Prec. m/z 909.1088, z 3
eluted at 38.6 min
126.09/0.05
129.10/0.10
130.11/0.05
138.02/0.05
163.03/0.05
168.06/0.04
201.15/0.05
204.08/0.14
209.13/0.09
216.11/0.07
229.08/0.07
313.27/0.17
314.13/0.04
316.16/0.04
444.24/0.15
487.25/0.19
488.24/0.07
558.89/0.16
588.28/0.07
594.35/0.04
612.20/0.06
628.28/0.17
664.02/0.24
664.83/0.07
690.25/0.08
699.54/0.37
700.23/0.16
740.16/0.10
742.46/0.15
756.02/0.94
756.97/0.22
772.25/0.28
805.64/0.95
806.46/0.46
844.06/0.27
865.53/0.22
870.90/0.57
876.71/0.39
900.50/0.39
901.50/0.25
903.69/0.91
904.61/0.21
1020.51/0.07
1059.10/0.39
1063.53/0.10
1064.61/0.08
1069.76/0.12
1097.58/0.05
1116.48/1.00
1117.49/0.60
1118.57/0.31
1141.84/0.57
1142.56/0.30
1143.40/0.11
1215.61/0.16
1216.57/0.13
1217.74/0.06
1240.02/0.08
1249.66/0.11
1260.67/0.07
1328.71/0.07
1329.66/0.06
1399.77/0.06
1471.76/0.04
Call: MPSKPGEDFEHAALVPDTSKTPQDK [0.99]
Formula: C118H185N31O41S
Calculated mass: 2724.3065 Da
Precursor error: -0.7 ppm
Protein's organism: Mus musculus
Fragment matches:
126.09/0.05 none
129.10/0.10 y1-H2O
130.11/0.05 none
138.02/0.05 none
163.03/0.05 none
168.06/0.04 none
201.15/0.05 a2
204.08/0.14 none
209.13/0.09 none
216.11/0.07 none
229.08/0.07 b2
313.27/0.17 none
314.13/0.04 none
316.16/0.04 b3
444.24/0.15 b4
487.25/0.19 y4
488.24/0.07 y4 isotope
558.89/0.16 y10^2+
588.28/0.07 y5
594.35/0.04 none
612.20/0.06 none
628.28/0.17 b11^2+
664.02/0.24 b12^2+
664.83/0.07 none
690.25/0.08 b13-H2O^2+
699.54/0.37 b13^2+
700.23/0.16 y13^2+
740.16/0.10 none
742.46/0.15 none
756.02/0.94 b14^2+
756.97/0.22 none
772.25/0.28 none
805.64/0.95 b15^2+
806.46/0.46 none
844.06/0.27 none
865.53/0.22 y24^3+
870.90/0.57 none
876.71/0.39 none
900.50/0.39 none
901.50/0.25 none
903.69/0.91 none
904.61/0.21 none
1020.51/0.07 none
1059.10/0.39 none
1063.53/0.10 none
1064.61/0.08 none
1069.76/0.12 b20^2+
1097.58/0.05 none
1116.48/1.00 y10
1117.49/0.60 y10 isotope
1118.57/0.31 none
1141.84/0.57 y21^2+
1142.56/0.30 none
1143.40/0.11 none
1215.61/0.16 y11
1216.57/0.13 y11 isotope
1217.74/0.06 none
1240.02/0.08 none
1249.66/0.11 none
1260.67/0.07 none
1328.71/0.07 y12
1329.66/0.06 y12 isotope
1399.77/0.06 y13
1471.76/0.04 none

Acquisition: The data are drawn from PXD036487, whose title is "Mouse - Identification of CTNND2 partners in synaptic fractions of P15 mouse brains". organism=Mus musculus. Experimental condition: strain: Swiss; material: brain synaptic membrane fraction; time: postnatal day 15. Proteins were proteolysed with trypsin. Recorded with HCD fragmentation (instrument: Orbitrap Fusion). Low-resolution MS/MS; allow 0.5 m/z on fragment masses.